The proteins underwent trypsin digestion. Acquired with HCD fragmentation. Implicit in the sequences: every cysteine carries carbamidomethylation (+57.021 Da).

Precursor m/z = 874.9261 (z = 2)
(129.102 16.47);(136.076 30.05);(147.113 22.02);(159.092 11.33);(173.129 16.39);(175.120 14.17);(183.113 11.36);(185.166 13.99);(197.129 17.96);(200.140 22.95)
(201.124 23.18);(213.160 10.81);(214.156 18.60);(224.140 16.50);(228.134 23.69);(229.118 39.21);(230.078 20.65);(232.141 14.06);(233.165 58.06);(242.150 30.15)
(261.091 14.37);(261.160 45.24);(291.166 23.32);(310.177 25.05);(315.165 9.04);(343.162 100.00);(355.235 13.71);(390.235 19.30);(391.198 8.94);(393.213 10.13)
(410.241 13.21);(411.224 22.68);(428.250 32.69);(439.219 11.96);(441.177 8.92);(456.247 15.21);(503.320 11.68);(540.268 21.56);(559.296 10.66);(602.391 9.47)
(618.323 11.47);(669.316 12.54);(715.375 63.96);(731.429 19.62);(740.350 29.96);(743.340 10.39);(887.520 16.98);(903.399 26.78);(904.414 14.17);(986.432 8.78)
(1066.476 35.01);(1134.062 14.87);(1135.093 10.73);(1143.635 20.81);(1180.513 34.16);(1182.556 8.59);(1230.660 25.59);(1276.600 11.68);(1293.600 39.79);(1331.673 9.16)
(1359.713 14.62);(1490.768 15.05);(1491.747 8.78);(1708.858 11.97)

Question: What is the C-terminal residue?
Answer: K = lysine.

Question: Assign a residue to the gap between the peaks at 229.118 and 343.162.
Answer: Subtraction gives 114.044, which matches the residue mass of asparagine (N) (114.043).

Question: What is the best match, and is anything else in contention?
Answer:
  LDNILNYYAETEYK | 0.99

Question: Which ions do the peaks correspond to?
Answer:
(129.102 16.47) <y1-H2O>;(136.076 30.05) <imm(Y)>;(147.113 22.02) <y1>;(159.092 11.33) <none>;(173.129 16.39) <none>;(175.120 14.17) <none>;(183.113 11.36) <none>;(185.166 13.99) <none>;(197.129 17.96) <none>;(200.140 22.95) <none>
(201.124 23.18) <a2>;(213.160 10.81) <none>;(214.156 18.60) <none>;(224.140 16.50) <none>;(228.134 23.69) <none>;(229.118 39.21) <b2>;(230.078 20.65) <none>;(232.141 14.06) <none>;(233.165 58.06) <none>;(242.150 30.15) <none>
(261.091 14.37) <none>;(261.160 45.24) <none>;(291.166 23.32) <none>;(310.177 25.05) <y2>;(315.165 9.04) <a3>;(343.162 100.00) <b3>;(355.235 13.71) <none>;(390.235 19.30) <none>;(391.198 8.94) <int. LNY>;(393.213 10.13) <none>
(410.241 13.21) <none>;(411.224 22.68) <none>;(428.250 32.69) <a4>;(439.219 11.96) <y3>;(441.177 8.92) <int. NYY>;(456.247 15.21) <b4>;(503.320 11.68) <none>;(540.268 21.56) <y4>;(559.296 10.66) <none>;(602.391 9.47) <none>
(618.323 11.47) <none>;(669.316 12.54) <y5>;(715.375 63.96) <none>;(731.429 19.62) <none>;(740.350 29.96) <y6>;(743.340 10.39) <none>;(887.520 16.98) <none>;(903.399 26.78) <none>;(904.414 14.17) <none>;(986.432 8.78) <none>
(1066.476 35.01) <y8>;(1134.062 14.87) <none>;(1135.093 10.73) <none>;(1143.635 20.81) <none>;(1180.513 34.16) <y9>;(1182.556 8.59) <none>;(1230.660 25.59) <none>;(1276.600 11.68) <none>;(1293.600 39.79) <y10>;(1331.673 9.16) <none>
(1359.713 14.62) <none>;(1490.768 15.05) <none>;(1491.747 8.78) <none>;(1708.858 11.97) <none>

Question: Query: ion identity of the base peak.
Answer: m/z 343.162 = b3; the first 3 residues (LDN), charge 1+.

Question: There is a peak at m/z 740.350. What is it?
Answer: It is y6 at m/z 740.350: the last 6 residues (AETEYK), charge 1+.

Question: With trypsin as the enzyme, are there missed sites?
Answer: No.

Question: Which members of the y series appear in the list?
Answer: y1, y2, y3, y4, y5, y6, y8, y9 and y10.